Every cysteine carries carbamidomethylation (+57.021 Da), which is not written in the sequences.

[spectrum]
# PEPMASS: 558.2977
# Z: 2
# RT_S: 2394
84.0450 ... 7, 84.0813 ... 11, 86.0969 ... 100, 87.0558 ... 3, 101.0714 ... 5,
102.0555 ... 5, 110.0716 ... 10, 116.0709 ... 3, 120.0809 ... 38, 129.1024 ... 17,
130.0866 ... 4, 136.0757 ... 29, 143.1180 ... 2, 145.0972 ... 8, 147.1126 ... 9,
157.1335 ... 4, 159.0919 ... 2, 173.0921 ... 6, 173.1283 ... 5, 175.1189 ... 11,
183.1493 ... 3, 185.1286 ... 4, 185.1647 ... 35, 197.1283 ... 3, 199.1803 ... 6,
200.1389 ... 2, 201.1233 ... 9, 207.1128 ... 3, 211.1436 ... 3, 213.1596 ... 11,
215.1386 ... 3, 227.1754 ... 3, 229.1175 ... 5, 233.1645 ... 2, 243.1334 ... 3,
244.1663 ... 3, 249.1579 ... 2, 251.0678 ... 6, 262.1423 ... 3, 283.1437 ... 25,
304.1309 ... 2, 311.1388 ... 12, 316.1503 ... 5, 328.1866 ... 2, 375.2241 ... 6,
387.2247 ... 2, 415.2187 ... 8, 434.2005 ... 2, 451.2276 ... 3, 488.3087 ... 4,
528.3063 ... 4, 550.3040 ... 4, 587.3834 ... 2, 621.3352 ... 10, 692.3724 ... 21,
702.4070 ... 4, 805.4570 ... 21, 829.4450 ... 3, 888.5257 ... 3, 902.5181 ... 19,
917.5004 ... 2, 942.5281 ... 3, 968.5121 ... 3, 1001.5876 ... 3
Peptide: FYIAAVFER
P(correct): 99%
Mods: none | Precursor error: -0.3 ppm | Bond coverage: 7 of 8
Annotation: 175.1189 y1 +R, 451.2276 y3 +FE, 550.3040 y4 +V, 621.3352 y5 +A, 692.3724 y6 +A, 805.4570 y7 +I, 968.5121 y8 +Y, 311.1388 b2 +FY, 434.2005 y3-NH3, 283.1437 a2, 157.1335 int IA-CO, 185.1286 int IA, 84.0450 immonium E-H2O, 86.0969 immonium L/I, 102.0555 immonium E, 120.0809 immonium F, 136.0757 immonium Y

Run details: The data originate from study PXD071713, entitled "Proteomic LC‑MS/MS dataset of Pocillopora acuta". The sample under study is from Pocillopora acuta. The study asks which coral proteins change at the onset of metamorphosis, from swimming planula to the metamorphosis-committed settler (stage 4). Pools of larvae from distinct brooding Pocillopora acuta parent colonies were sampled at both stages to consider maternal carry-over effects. Protease for the digest: trypsin. Spectra from Q Exactive HF, fragmentation method HCD.